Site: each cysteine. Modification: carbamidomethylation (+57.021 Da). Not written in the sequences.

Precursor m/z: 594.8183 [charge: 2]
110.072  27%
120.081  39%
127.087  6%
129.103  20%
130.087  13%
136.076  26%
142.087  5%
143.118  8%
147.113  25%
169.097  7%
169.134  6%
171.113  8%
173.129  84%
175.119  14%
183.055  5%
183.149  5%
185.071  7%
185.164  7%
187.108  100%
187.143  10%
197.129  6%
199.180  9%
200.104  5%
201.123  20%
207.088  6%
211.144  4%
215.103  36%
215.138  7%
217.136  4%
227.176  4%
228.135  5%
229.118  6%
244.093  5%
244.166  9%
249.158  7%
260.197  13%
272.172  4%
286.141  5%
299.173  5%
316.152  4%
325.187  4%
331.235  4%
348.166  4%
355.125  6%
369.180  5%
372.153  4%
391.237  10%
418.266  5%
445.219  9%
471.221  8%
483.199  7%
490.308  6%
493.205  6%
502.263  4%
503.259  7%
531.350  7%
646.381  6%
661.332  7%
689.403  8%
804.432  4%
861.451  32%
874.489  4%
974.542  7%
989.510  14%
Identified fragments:
- 187.108: a2
- 215.103: b2
- 861.451: y8
- 147.113: y1
- 129.103: y1-H2O
- 260.197: y2
- 130.087: y1-NH3
- 391.237: y3
- 689.403: y6
- 974.542: y9
- 490.308: y4
- 286.141: internal-LGD
- 299.173: internal-AQV
- 244.093: internal-GDA
- 372.153: internal-GDAQ
- 804.432: y7
Interpretation: DVLGDAQVMLK
Assignment confidence: 0.99
Modifications: none
Share of listed intensity explained: 38%
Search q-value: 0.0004
Observed mass: 1187.622 Da
Order taken from the database: D1-V2, A6-Q7

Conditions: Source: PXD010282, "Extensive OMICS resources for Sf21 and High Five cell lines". Organisms in this study: Spodoptera frugiperda and Trichoplusia ni. Experimental condition: strain: Sf21; material: cells; extract: tryptic peptides, high pH reversed-phase prefractionated; method: MaxQuant Andromeda peak list, HCD FTMS. Enzymatic digestion was performed using trypsin. These are deconvoluted peaks, so an ion of higher charge, the precursor included, can appear at its 1+ m/z.